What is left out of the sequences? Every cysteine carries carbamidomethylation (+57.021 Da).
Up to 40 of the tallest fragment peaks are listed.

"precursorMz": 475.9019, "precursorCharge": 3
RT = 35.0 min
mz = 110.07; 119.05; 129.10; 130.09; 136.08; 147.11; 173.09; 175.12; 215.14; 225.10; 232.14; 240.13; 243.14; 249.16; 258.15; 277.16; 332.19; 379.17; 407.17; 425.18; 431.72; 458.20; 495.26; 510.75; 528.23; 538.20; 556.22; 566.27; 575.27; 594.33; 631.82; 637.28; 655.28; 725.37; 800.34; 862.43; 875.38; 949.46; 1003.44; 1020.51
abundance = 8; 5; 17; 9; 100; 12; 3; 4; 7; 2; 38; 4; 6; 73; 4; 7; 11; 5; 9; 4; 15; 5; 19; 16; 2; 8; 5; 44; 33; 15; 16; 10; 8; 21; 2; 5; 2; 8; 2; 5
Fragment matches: Imm-H = 110.07 | y_1-H2O = 129.10 | y_1-NH3 = 130.09 | Imm-Y = 136.08 | y_1 = 147.11 | int. IE-CO = 215.14 | int. SH = 225.10 | int. IE = 243.14 | a_2 = 249.16 | y_2-NH3 = 258.15 | b_2 = 277.16 | y_3 = 332.19 | int. EASH = 425.18 | y_7^2 = 431.72 | y_4 = 495.26 | y_9^2 = 510.75 | y_10-H2O^2 = 566.27 | y_10^2 = 575.27 | y_5 = 594.33 | y_11^2 = 631.82 | y_6 = 725.37 | y_7 = 862.43 | y_8 = 949.46
Shortlist:
1) YIEASHMVYGQK 99%
Formula: C64H96N16O19S | Calculated mass: 1424.6758 Da | Share of listed intensity explained: 79% | Source protein: MAM domain-containing protein 2 (MAMDC2, Q7Z304) | Measured neutral mass: 1424.684 Da | Stretches of unproven order: G10-Q11

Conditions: The sample was prepared from Homo sapiens. MS/MS fragmentation: HCD.